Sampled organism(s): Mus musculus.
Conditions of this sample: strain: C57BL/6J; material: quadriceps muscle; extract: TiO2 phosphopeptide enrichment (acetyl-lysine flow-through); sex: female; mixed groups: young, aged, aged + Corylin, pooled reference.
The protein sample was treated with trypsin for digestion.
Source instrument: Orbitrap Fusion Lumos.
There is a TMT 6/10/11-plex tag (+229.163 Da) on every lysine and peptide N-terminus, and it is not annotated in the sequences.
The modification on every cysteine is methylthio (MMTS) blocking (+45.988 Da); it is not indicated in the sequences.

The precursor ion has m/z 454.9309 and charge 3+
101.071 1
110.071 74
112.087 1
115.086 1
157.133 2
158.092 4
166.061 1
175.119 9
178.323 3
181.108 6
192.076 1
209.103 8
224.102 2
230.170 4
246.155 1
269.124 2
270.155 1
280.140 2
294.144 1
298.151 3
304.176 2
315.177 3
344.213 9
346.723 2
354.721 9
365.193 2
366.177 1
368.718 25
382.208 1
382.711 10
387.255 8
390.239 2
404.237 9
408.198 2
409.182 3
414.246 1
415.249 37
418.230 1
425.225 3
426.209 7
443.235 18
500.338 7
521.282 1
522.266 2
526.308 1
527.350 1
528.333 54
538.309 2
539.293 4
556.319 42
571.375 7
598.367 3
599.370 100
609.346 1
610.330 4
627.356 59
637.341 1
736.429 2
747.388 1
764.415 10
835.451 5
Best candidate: NALAHALQS(-18.01)AR
Confidence in the match: high, 90%
Monoisotopic mass: 1361.7731 Da; Precursor mass error: -1.6 ppm; Matched intensity: 92%; Bond coverage: 10 of 10; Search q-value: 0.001; Neutral mass: 1361.771 Da; Order taken from the database: none
Marked peaks: imm. Q (101.071), imm. H (110.071), imm. R-NH3 (112.087), y3 2+ (158.092), y1 (175.119), int. AH-CO (181.108), int. AH (209.103), whole tag (230.170), y2 (246.155), int. QS(-18.01)A (269.124), int. AHA (280.140), y3-NH3 (298.151), y3 (315.177), b1 (344.213), b5 2+ (368.718), int. ALQS(-18.01) (382.208), y7 2+ (382.711), a2 (387.255), b6 2+ (404.237), b2 (415.249), y8 2+ (418.230), y4-H2O (425.225), y4-NH3 (426.209), y4 (443.235), a3 (500.338), b3 (528.333), y5-H2O (538.309), y5-NH3 (539.293), y5 (556.319), a4 (571.375), b4 (599.370), y6-H2O (609.346), y6-NH3 (610.330), y6 (627.356), b5 (736.429), y7-NH3 (747.388), y7 (764.415), y8 (835.451)